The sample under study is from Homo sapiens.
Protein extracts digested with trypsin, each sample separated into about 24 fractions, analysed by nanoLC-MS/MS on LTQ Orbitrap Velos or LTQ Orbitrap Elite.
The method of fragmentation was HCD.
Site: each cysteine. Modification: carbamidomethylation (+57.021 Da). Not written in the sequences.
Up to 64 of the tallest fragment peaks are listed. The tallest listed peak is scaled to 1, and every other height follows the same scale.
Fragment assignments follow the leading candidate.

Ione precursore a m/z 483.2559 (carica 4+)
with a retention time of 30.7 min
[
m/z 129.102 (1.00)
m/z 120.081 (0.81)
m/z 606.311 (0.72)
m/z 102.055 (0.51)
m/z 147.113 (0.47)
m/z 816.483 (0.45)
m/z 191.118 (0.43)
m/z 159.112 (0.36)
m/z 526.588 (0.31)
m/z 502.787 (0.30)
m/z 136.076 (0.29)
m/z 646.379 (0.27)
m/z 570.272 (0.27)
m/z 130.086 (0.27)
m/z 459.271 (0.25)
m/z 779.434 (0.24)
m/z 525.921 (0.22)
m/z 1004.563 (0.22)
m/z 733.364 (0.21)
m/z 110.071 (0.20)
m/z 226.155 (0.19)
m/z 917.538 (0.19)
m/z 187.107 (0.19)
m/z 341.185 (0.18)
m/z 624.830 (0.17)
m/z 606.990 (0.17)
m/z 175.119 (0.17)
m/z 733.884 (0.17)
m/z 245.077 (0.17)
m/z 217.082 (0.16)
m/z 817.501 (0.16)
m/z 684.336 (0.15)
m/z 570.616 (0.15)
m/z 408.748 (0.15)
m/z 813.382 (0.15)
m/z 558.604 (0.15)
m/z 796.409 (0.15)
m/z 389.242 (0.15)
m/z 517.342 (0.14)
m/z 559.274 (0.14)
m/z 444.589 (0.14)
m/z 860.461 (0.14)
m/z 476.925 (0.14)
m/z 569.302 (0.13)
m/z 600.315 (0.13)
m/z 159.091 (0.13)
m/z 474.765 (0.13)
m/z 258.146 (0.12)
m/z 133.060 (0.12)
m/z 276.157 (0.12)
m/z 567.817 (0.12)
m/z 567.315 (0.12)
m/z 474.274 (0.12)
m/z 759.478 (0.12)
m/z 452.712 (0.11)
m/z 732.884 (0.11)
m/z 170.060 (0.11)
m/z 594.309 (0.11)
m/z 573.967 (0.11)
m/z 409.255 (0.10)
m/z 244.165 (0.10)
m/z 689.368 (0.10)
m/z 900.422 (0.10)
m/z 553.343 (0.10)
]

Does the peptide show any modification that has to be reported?
No, none to report.

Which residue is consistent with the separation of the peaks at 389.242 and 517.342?
Difference 128.100, in line with lysine (K) (residue mass 128.095).

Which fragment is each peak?
147.113 y1
276.157 y2
389.242 y3
517.342 y4
646.379 y5
759.478 y6
816.483 y7
408.748 y7++
917.538 y8
459.271 y8++
1004.563 y9
502.787 y9++
567.315 y10++
624.830 y11++
796.409 y14++
573.967 y15+++
606.311 y16+++
553.343 b5
129.102 y1-H2O
130.086 y1-NH3
258.146 y2-H2O
341.185 PKD internal
102.055 imm. E
567.817 y10++ isotope

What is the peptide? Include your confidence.
LPKDVEDESTGLEKIEK
How sure: confident, 99%

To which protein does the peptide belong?
Serpin B5 (SERPINB5, P36952), residues 232 to 248.

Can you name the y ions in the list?
y1, y2, y3, y4, y5, y6, y7, y8, y9, y10, y11, y14, y15 and y16.

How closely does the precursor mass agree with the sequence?
The calculated value is m/z 483.2558, and the resulting error is +0.1 ppm.